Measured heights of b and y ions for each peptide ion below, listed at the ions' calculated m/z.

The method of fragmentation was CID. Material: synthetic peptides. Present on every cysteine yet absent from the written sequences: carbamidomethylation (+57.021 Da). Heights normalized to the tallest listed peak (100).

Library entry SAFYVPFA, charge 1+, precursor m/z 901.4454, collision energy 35
1) 306.145; 5.0 <b3>
2) 334.176; 19.0 <y3>
3) 433.245; 4.0 <y4>
4) 469.208; 16.0 <b4>
5) 568.277; 100.0 <b5>
6) 596.308; 2.0 <y5>
7) 665.329; 3.0 <b6>
8) 743.376; 1.0 <y6>
9) 812.398; 7.0 <b7>

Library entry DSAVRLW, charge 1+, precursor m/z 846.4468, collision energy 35
1) 274.103; 1.0 <b3>
2) 373.172; 2.0 <b4>
3) 474.282; 2.0 <y3>
4) 529.273; 17.0 <b5>
5) 573.351; 2.0 <y4>
6) 642.357; 12.0 <b6>
7) 644.388; 2.0 <y5>
8) 731.420; 100.0 <y6>

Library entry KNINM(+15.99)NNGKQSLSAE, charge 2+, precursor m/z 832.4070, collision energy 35
1) 306.130; 7.4 <y3>
2) 356.229; 14.8 <b3>
3) 419.214; 7.4 <y4>
4) 451.711; 7.4 <b8²⁺>
5) 470.272; 11.1 <b4>
6) 506.246; 11.1 <y5>
7) 579.788; 11.1 <b10²⁺>
8) 597.775; 3.7 <y11²⁺>
9) 617.308; 14.8 <b5>
10) 623.304; 14.8 <b11²⁺>
11) 634.304; 25.9 <y6>
12) 654.796; 7.4 <y12²⁺>
13) 679.846; 92.6 <b12²⁺>
14) 723.362; 51.9 <b13²⁺>
15) 731.350; 14.8 <b6>
16) 758.880; 100.0 <b14²⁺>
17) 762.399; 11.1 <y7>
18) 768.360; 29.6 <y14²⁺>
19) 819.421; 22.2 <y8>
20) 845.393; 18.5 <b7>
21) 902.415; 18.5 <b8>
22) 933.464; 18.5 <y9>
23) 1030.510; 55.6 <b9>
24) 1047.506; 22.2 <y10>
25) 1158.568; 25.9 <b10>
26) 1194.542; 14.8 <y11>
27) 1245.600; 14.8 <b11>
28) 1308.585; 22.2 <y12>
29) 1358.685; 7.4 <b12>
30) 1421.669; 11.1 <y13>
31) 1535.712; 7.4 <y14>

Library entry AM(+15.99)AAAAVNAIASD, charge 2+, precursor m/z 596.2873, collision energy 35
1) 219.080; 53.8 <b2>
2) 290.117; 23.1 <b3>
3) 361.154; 28.2 <b4>
4) 432.191; 28.2 <b5>
5) 503.228; 30.8 <b6>
6) 590.278; 2.6 <y6>
7) 689.346; 15.4 <y7>
8) 716.340; 5.1 <b8>
9) 760.384; 17.9 <y8>
10) 787.377; 2.6 <b9>
11) 831.421; 41.0 <y9>
12) 902.458; 61.5 <y10>
13) 973.495; 100.0 <y11>

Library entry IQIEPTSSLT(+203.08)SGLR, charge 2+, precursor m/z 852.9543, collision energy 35
1) 242.150; 11.0 <b2>
2) 345.224; 4.0 <y3>
3) 355.234; 30.0 <b3>
4) 432.257; 8.0 <y4>
5) 484.277; 80.0 <b4>
6) 581.329; 2.0 <b5>
7) 611.320; 8.0 <y10²⁺>
8) 675.841; 1.0 <y11²⁺>
9) 682.377; 5.0 <b6>
10) 732.383; 6.0 <y12²⁺>
11) 769.409; 6.0 <b7>
12) 796.412; 5.0 <y13²⁺>
13) 856.441; 1.0 <b8>
14) 969.525; 7.0 <b9>
15) 1124.579; 2.0 <y9>
16) 1221.632; 100.0 <y10>
17) 1350.675; 31.0 <y11>
18) 1463.759; 26.0 <y12>

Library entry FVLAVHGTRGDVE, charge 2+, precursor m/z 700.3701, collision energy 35
1) 247.144; 12.0 <b2>
2) 334.200; 3.0 <b6²⁺>
3) 338.667; 1.0 <y6²⁺>
4) 360.228; 11.0 <b3>
5) 362.156; 1.0 <y3>
6) 367.177; 1.0 <y7²⁺>
7) 413.235; 2.0 <b8²⁺>
8) 419.177; 3.0 <y4>
9) 431.265; 21.0 <b4>
10) 435.707; 17.0 <y8²⁺>
11) 485.241; 14.0 <y9²⁺>
12) 491.285; 6.0 <b9²⁺>
13) 519.796; 1.0 <b10²⁺>
14) 520.760; 14.0 <y10²⁺>
15) 530.334; 12.0 <b5>
16) 575.278; 9.0 <y5>
17) 577.302; 88.0 <y11²⁺>
18) 626.844; 90.0 <b12²⁺>
19) 667.393; 40.0 <b6>
20) 676.326; 16.0 <y6>
21) 724.414; 7.0 <b7>
22) 733.348; 71.0 <y7>
23) 825.462; 4.0 <b8>
24) 870.406; 100.0 <y8>
25) 969.475; 36.0 <y9>
26) 981.563; 9.0 <b9>
27) 1040.512; 20.0 <y10>
28) 1153.596; 14.0 <y11>
29) 1252.664; 5.0 <y12>

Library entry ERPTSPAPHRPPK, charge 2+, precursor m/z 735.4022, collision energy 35
1) 286.151; 3.0 <b2>
2) 341.218; 9.0 <y3>
3) 383.204; 1.0 <b3>
4) 401.738; 1.0 <y7²⁺>
5) 418.717; 2.0 <b8²⁺>
6) 497.319; 4.0 <y4>
7) 544.304; 3.0 <y10²⁺>
8) 565.297; 15.0 <b10²⁺>
9) 571.283; 4.0 <b5>
10) 592.830; 5.0 <y11²⁺>
11) 634.378; 2.0 <y5>
12) 662.349; 21.0 <b12²⁺>
13) 670.881; 100.0 <y12²⁺>
14) 899.521; 7.0 <y8>
15) 973.485; 4.0 <b9>
16) 986.553; 4.0 <y9>
17) 1087.601; 3.0 <y10>
18) 1129.586; 6.0 <b10>
19) 1184.653; 19.0 <y11>
20) 1340.755; 2.0 <y12>

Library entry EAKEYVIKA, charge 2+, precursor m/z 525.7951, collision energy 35
1) 201.087; 22.0 <b2>
2) 218.150; 24.0 <y2>
3) 297.186; 2.0 <y5²⁺>
4) 311.148; 5.0 <b5²⁺>
5) 329.182; 3.0 <b3>
6) 331.234; 7.0 <y3>
7) 417.224; 2.0 <b7²⁺>
8) 425.755; 23.0 <y7²⁺>
9) 430.302; 5.0 <y4>
10) 458.225; 9.0 <b4>
11) 461.274; 26.0 <y8²⁺>
12) 481.271; 100.0 <b8²⁺>
13) 593.366; 7.0 <y5>
14) 621.288; 3.0 <b5>
15) 720.356; 6.0 <b6>
16) 722.408; 8.0 <y6>
17) 833.440; 18.0 <b7>
18) 850.503; 8.0 <y7>
19) 961.535; 2.0 <b8>

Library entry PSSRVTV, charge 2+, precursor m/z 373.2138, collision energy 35
1) 118.086; 7.0 <y1>
2) 185.092; 93.0 <b2>
3) 219.134; 5.8 <y2>
4) 264.150; 2.3 <b5²⁺>
5) 272.124; 3.5 <b3>
6) 281.171; 5.8 <y5²⁺>
7) 314.674; 55.8 <b6²⁺>
8) 428.225; 2.3 <b4>
9) 474.303; 2.3 <y4>
10) 527.294; 9.3 <b5>
11) 561.336; 100.0 <y5>
12) 628.341; 16.3 <b6>
13) 648.367; 53.5 <y6>

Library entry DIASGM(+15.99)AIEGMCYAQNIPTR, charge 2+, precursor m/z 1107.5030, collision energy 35
1) 373.219; 83.0 <y3>
2) 486.303; 19.0 <y4>
3) 591.244; 3.0 <b6>
4) 600.346; 23.0 <y5>
5) 662.281; 10.0 <b7>
6) 728.405; 38.0 <y6>
7) 775.365; 19.0 <b8>
8) 776.866; 1.0 <y13²⁺>
9) 799.442; 37.0 <y7>
10) 885.902; 14.0 <y15²⁺>
11) 904.408; 23.0 <b9>
12) 914.413; 10.0 <y16²⁺>
13) 957.929; 18.0 <y17²⁺>
14) 961.430; 8.0 <b10>
15) 962.505; 30.0 <y8>
16) 993.448; 29.0 <y18²⁺>
17) 1049.990; 12.0 <y19²⁺>
18) 1092.470; 17.0 <b11>
19) 1122.536; 55.0 <y9>
20) 1252.501; 11.0 <b12>
21) 1253.577; 19.0 <y10>
22) 1310.598; 89.0 <y11>
23) 1415.564; 14.0 <b13>
24) 1439.641; 78.0 <y12>
25) 1486.601; 17.0 <b14>
26) 1552.725; 18.0 <y13>
27) 1614.660; 14.0 <b15>
28) 1623.762; 9.0 <y14>
29) 1728.703; 13.0 <b16>
30) 1827.819; 2.0 <y16>
31) 1841.787; 100.0 <b17>

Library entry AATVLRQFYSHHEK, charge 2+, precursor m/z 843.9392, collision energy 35
1) 276.155; 3.0 <y2>
2) 343.198; 1.0 <b4>
3) 413.214; 19.0 <y3>
4) 456.282; 2.0 <b5>
5) 474.222; 3.0 <y7²⁺>
6) 525.790; 2.0 <b9²⁺>
7) 550.273; 8.0 <y4>
8) 569.306; 2.0 <b10²⁺>
9) 612.383; 7.0 <b6>
10) 616.302; 3.0 <y9²⁺>
11) 637.305; 22.0 <y5>
12) 672.844; 3.0 <y10²⁺>
13) 706.365; 35.0 <b12²⁺>
14) 722.378; 5.0 <y11²⁺>
15) 740.441; 7.0 <b7>
16) 770.886; 100.0 <b13²⁺>
17) 772.902; 8.0 <y12²⁺>
18) 800.369; 20.0 <y6>
19) 808.421; 11.0 <y13²⁺>
20) 887.510; 11.0 <b8>
21) 947.437; 4.0 <y7>
22) 1050.573; 29.0 <b9>
23) 1075.496; 3.0 <y8>
24) 1137.605; 22.0 <b10>
25) 1231.597; 3.0 <y9>
26) 1274.664; 71.0 <b11>
27) 1411.723; 9.0 <b12>
28) 1540.766; 1.0 <b13>

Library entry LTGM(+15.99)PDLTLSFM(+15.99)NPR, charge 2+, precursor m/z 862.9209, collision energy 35
1) 272.172; 5.0 <y2>
2) 386.215; 5.0 <y3>
3) 419.196; 18.0 <b4>
4) 533.250; 8.0 <y4>
5) 631.276; 7.0 <b6>
6) 653.827; 25.0 <y11²⁺>
7) 680.318; 24.0 <y5>
8) 727.344; 9.0 <y12²⁺>
9) 744.360; 9.0 <b7>
10) 755.855; 16.0 <y13²⁺>
11) 767.350; 53.0 <y6>
12) 806.379; 6.0 <y14²⁺>
13) 845.407; 17.0 <b8>
14) 880.435; 26.0 <y7>
15) 958.491; 10.0 <b9>
16) 981.482; 41.0 <y8>
17) 1045.523; 4.0 <b10>
18) 1094.566; 14.0 <y9>
19) 1192.592; 2.0 <b11>
20) 1209.593; 3.0 <y10>
21) 1306.646; 100.0 <y11>
22) 1339.627; 3.0 <b12>
23) 1453.681; 5.0 <y12>
24) 1510.703; 2.0 <y13>